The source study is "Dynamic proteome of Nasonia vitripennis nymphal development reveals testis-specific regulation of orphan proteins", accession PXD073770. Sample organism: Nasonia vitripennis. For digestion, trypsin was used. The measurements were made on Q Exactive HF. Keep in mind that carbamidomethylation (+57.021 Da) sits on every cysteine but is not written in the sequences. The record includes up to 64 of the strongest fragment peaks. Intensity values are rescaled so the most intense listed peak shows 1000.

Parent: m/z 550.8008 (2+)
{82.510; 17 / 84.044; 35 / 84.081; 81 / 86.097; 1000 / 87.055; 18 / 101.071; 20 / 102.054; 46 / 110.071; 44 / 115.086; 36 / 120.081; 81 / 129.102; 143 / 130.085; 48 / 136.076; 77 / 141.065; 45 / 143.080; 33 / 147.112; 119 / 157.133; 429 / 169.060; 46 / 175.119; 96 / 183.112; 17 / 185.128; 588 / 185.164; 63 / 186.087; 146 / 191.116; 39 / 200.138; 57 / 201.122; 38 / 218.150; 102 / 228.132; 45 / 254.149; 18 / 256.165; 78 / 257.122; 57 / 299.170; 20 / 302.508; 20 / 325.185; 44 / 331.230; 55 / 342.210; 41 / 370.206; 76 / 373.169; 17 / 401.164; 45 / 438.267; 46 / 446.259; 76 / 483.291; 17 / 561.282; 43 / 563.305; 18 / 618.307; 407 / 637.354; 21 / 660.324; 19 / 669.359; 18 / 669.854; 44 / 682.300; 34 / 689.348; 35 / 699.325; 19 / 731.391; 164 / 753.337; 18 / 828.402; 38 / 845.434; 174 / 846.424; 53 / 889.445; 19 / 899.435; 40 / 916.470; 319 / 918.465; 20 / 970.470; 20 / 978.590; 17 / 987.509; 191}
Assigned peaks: 147.11 y1, 218.15 y2, 331.23 y3, 446.26 y4, 561.28 y5, 618.31 y6, 731.39 y7, 845.43 y8, 916.47 y9, 987.51 y10, 185.13 b2, 256.17 b3, 370.21 b4, 483.29 b5, 129.10 y1-H2O, 130.09 y1-NH3, 200.14 y2-H2O, 201.12 y2-NH3, 828.40 y8-NH3, 753.34 b8-NH3, 157.13 a2, 342.21 a4, 115.09 internal AA-CO, 143.08 internal AA, 186.09 internal AN, 228.13 internal NL, 257.12 internal AAN, 299.17 internal ANL, 401.16 internal LGDD, 84.08 imm(K-NH3), 86.10 imm(L/I), 87.06 imm(N)
Candidates, best first:
1) IAANLGDDIAK: 99%
Modifications: none
Theoretical neutral mass: 1099.5873 Da
Error: -0.3 ppm
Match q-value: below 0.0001
Species: Nasonia vitripennis
Measured neutral mass: 1099.587 Da
Order taken from the database: none